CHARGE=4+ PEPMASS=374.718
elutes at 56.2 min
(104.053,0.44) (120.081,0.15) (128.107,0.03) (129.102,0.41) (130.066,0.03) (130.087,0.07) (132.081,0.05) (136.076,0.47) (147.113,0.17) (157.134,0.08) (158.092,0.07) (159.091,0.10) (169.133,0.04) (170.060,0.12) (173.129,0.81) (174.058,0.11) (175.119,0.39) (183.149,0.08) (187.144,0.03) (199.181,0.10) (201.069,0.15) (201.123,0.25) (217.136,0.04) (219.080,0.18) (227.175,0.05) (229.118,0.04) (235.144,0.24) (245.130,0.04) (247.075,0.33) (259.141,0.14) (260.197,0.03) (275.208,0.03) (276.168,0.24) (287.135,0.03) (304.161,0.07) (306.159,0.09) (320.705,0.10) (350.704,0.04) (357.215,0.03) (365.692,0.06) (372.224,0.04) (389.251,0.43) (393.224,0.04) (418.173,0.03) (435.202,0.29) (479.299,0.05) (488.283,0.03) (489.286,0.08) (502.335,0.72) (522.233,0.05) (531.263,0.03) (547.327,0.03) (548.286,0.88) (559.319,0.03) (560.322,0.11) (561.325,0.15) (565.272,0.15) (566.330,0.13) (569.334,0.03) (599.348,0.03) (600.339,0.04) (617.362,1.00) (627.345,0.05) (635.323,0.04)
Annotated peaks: 147.113 is y1; 275.208 is y2; 479.299 is y4; 566.330 is y5; 617.362 is y11^2; 129.102 is y1-H2O; 130.087 is y1-NH3; 560.322 is y10-NH3^2; 245.130 is b2-H2O; 235.144 is a2; 569.334 is int PLKET; 120.081 is F immonium; 136.076 is Y immonium
Best hit: YVPLKETVSGFKK 0.90
Mods: none
Matched intensity: 28%
Neutral mass: 1494.843 Da

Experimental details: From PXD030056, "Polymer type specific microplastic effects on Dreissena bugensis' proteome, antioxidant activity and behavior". The biological source of the sample is Dreissena rostriformis bugensis. Experimental condition: material: digestive gland. Digestion of the proteins employed trypsin. Spectrometer: Q Exactive HF-X.